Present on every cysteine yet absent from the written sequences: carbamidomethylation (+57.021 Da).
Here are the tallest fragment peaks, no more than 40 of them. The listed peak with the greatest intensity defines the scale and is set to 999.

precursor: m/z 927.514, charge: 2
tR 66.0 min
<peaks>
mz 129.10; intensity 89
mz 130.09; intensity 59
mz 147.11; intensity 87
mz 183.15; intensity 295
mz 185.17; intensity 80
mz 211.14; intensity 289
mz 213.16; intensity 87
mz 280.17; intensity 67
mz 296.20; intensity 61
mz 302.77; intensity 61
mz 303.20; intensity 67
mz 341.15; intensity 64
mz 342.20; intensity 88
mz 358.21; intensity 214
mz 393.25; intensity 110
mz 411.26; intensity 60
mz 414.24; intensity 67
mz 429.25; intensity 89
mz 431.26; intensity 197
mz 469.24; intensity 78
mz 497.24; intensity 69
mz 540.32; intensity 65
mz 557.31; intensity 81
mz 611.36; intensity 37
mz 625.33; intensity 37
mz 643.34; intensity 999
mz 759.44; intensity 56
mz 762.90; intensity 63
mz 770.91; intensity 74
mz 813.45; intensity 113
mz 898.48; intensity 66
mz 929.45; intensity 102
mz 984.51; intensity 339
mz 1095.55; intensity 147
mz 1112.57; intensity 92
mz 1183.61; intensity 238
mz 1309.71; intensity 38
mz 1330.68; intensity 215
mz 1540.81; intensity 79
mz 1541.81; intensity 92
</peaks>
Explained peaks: 643.34 y6; 984.51 y10; 183.15 LP-CO internal; 211.14 LP internal; 1183.61 y12; 1330.68 y13; 358.21 PIF internal; 431.26 y4; 1095.55 y11-NH3; 813.45 y8; 393.25 b4-H2O; 1112.57 y11; 1541.81 y15 isotope; 429.25 PIFA internal; 129.10 y1-H2O; 147.11 y1; 557.31 PIFAQ internal; 1540.81 y15; 770.91 y15++; 497.24 PDQGV internal; 414.24 y4-NH3; 303.20 y3; 341.15 PDQ internal; 296.20 b3-H2O; 411.26 b4; 130.09 y1-NH3; 625.33 y6-H2O
Putative peptide: ISLPIFAQGNGIPDQGVK, 0.99
Mods: none; Chemical formula: C84H136N22O25; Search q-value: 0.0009; From protein: Laminin subunit gamma-1 (LanB2, P15215); Location: 623-640; Protein's organism: Drosophila melanogaster; Precursor neutral mass: 1853.013 Da

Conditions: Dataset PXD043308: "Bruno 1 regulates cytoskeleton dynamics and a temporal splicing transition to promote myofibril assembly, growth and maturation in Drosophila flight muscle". Derived from Drosophila melanogaster. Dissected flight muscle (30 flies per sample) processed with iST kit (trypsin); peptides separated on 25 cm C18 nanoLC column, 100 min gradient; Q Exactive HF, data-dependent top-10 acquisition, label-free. The sample: material: flight muscle. Digest: trypsin. Mass spectrometer Q Exactive HF, fragmentation HCD.